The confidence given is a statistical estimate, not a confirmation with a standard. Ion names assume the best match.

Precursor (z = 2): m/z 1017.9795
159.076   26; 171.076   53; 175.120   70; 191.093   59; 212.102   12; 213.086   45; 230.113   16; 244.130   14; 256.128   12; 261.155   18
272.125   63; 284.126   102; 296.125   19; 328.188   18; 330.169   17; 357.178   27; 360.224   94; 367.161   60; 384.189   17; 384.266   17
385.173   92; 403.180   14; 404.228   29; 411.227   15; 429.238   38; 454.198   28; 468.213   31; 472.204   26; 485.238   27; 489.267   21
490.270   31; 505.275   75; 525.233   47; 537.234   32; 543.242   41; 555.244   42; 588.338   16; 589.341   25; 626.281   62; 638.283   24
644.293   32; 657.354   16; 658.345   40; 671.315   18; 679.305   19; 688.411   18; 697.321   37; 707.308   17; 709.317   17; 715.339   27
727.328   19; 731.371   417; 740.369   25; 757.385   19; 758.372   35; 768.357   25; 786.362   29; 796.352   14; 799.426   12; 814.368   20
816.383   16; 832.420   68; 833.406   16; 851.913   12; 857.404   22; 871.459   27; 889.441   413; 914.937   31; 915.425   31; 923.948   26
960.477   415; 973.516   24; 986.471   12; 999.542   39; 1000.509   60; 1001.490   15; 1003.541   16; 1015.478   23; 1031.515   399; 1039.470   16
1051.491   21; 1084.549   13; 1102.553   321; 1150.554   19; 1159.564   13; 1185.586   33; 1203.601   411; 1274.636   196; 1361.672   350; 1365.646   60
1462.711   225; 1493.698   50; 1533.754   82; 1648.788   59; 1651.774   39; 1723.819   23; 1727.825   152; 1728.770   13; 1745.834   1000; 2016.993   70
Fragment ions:
159.076 → int SA
171.076 → b2-H2O
175.120 → y1
212.102 → int AGT-H2O
213.086 → int PN[+0.9840]
230.113 → int AGT
244.130 → int ATA
256.128 → int GTP
272.125 → b3-H2O
284.126 → int PN[+0.9840]A
385.173 → int TPN[+0.9840]A
404.228 → y4
472.204 → int PN[+0.9840]ATS
505.275 → y5
543.242 → int PN[+0.9840]ATSA
555.244 → b6-H2O
731.371 → y7
758.372 → y17-H2O(2+)
814.368 → b9-H2O
816.383 → y18-NH3(2+)
832.420 → y8
889.441 → y9
914.937 → y20-H2O(2+)
915.425 → y20-NH3(2+)
923.948 → y20(2+)
960.477 → y10
1031.515 → y11
1084.549 → y12-H2O
1102.553 → y12
1185.586 → y13-H2O
1203.601 → y13
1274.636 → y14
1361.672 → y15
1462.711 → y16
1533.754 → y17
1648.788 → y18
1727.825 → y19-H2O
1745.834 → y19
Proposed peptide: STTPN[+0.9840]ATSATAAAGTPETGTAR [0.99]
PTMs: deamidation on N5
Elemental formula: C81H135N25O36
Precursor error: -2.8 ppm
Intensity explained: 76%
Bonds covered: 17 of 21
From protein: Pyridoxal 5'-phosphate synthase subunit PdxS (pdxS, A0ABY3ZAM8)
Organism: Streptomyces rimosus
Residues whose order the peaks leave open: S1-T2, P16-E17, G19-A21

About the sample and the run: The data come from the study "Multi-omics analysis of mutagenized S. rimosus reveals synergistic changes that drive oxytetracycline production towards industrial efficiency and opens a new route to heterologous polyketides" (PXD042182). Organism: Streptomyces rimosus subsp. rimosus. Sample conditions: material: cells. Digested with trypsin. Acquired on Q Exactive HF. The peak lists were processed by MaxQuant, which moves fragments of known charge to their 1+ m/z.